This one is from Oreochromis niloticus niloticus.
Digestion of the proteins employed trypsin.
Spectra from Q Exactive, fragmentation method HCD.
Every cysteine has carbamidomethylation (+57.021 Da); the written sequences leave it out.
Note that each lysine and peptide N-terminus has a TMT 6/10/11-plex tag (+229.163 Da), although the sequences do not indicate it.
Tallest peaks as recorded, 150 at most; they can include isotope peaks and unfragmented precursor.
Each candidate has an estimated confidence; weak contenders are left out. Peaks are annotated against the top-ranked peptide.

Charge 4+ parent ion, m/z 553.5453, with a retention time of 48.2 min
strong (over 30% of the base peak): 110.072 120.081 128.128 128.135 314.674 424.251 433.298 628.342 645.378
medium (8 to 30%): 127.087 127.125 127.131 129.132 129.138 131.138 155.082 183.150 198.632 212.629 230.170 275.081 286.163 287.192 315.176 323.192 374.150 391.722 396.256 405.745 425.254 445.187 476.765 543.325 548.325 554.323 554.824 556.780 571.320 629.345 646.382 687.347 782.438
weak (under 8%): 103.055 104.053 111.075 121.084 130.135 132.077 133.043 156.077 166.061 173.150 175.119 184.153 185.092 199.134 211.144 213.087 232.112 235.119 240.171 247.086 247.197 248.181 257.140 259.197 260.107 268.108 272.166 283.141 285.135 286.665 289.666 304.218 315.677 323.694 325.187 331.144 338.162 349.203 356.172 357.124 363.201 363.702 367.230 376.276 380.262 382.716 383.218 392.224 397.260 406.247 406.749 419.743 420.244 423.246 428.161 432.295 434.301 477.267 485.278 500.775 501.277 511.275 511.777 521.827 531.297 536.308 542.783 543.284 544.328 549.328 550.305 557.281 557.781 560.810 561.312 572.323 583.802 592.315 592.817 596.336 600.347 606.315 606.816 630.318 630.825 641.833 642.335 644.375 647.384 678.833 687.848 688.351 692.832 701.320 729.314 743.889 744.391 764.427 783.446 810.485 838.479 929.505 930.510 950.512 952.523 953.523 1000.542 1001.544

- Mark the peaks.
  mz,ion
376.276,y1
433.298,y2
548.325,y3
645.378,y4
323.192,y4++
782.438,y5
391.722,y5++
929.505,y6
1000.542,y7
500.775,y7++
550.305,y8++
630.318,y9++
687.347,y10++
743.889,y11++
287.192,b1
424.251,b2
212.629,b2++
571.320,b3
286.163,b3++
628.342,b4
314.674,b4++
363.201,b5++
838.479,b6
419.743,b6++
952.523,b7
476.765,b7++
556.780,b8++
606.315,b9++
641.833,b10++
531.297,y3-NH3
764.427,y5-H2O
382.716,y5-H2O++
678.833,y10-NH3++
259.197,a1
396.256,a2
543.325,a3
600.347,a4
810.485,a6
127.087,internal-GP-CO
155.082,internal-GP
183.150,internal-PI-CO
185.092,internal-PD-CO
211.144,internal-PI
213.087,internal-PD
232.112,internal-CV-CO
235.119,internal-HP
247.086,internal-NC-CO
257.140,internal-HF-CO
260.107,internal-CV
275.081,internal-NC
285.135,internal-HF
325.187,internal-PIN
331.144,internal-CVA
356.172,internal-AFH
374.150,internal-NCV
445.187,internal-NCVA
110.072,Imm-H
120.081,Imm-F
133.043,Imm-C(cam)
230.170,tag ion
127.125,reporter ion
127.131,reporter ion
128.128,reporter ion
128.135,reporter ion
129.132,reporter ion
129.138,reporter ion
130.135,reporter ion
131.138,reporter ion
111.075,Imm-H isotope
121.084,Imm-F isotope
184.153,internal-PI-CO isotope
286.665,b3++ isotope
315.176,b4++ isotope
315.677,b4++ 2nd isotope
323.694,y4++ isotope
363.702,b5++ isotope
383.218,y5-H2O++ isotope
392.224,y5++ isotope
397.260,a2 isotope
420.244,b6++ isotope
425.254,b2 isotope
434.301,y2 isotope
477.267,b7++ isotope
501.277,y7++ isotope
544.328,a3 isotope
549.328,y3 isotope
557.281,b8++ isotope
557.781,b8++ 2nd isotope
572.323,b3 isotope
606.816,b9++ isotope
629.345,b4 isotope
630.825,y9++ isotope
642.335,b10++ isotope
646.382,y4 isotope
647.384,y4 2nd isotope
687.848,y10++ isotope
688.351,y10++ 2nd isotope
744.391,y11++ isotope
783.446,y5 isotope
930.510,y6 isotope
953.523,b7 isotope
1001.544,y7 isotope

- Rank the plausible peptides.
  GHFGPINCVAFHPDGK
P(correct): 99%